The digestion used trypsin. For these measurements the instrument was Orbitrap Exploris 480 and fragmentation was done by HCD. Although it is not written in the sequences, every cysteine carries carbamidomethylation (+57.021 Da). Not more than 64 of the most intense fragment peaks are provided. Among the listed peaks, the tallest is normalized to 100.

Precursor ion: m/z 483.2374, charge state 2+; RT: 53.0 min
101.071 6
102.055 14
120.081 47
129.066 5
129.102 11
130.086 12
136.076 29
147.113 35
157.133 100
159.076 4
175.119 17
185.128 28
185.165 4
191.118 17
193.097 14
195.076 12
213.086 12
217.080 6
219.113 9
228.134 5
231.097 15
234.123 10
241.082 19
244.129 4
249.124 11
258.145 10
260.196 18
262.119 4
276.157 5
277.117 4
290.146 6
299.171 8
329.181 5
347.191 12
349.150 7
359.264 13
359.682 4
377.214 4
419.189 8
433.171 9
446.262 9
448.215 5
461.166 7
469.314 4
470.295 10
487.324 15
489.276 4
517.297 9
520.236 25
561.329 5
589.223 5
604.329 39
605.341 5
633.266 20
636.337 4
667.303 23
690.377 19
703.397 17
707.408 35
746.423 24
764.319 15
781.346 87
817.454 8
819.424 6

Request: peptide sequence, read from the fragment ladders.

Since the precursor at m/z 483.2374 has charge 2+, its neutral mass is 964.460 Da.

y series | from C-terminus | start H2O + H+ (19.018):
y1 175.119: +156.101 = R
y2 290.146: +115.027 = D
y3 419.189: +129.043 = E
y4 520.236: +101.047 = T
y5 667.303: +147.067 = F
y6 781.346: +114.043 = N
Last y ion to MH+: 184.12 = a gap consistent with A + L/I

b ladder, read from the N-terminal end, beginning with a proton (1.007):
b2 185.128: +184.121 = a gap consistent with A + L/I
b3 299.171: +114.043 = N

The steps fix [184.121]NFTEDR, where a mass stands for residues that they leave open.

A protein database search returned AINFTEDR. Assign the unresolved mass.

184.121 = AI (calculated 184.121)
The whole peptide comes to 964.461 Da, against 964.460 measured.

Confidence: almost certain
Interpreted peaks: immonium E (102.06), immonium F (120.08), a2 (157.13), y1 (175.12), b2 (185.13), y2 (290.15), b3 (299.17), y3 (419.19), y4 (520.24), y5 (667.30), y6-NH3 (764.32), y6 (781.35)
Probable co-eluting peptide: M(ox)NKNELVSAVAEK/3 at m/z 483.59, with y1 (147.11), y2 (276.16), y3 (347.19), y4 (446.26), y5 (517.30), y6 (604.33), b5 (633.27), y7 (703.40)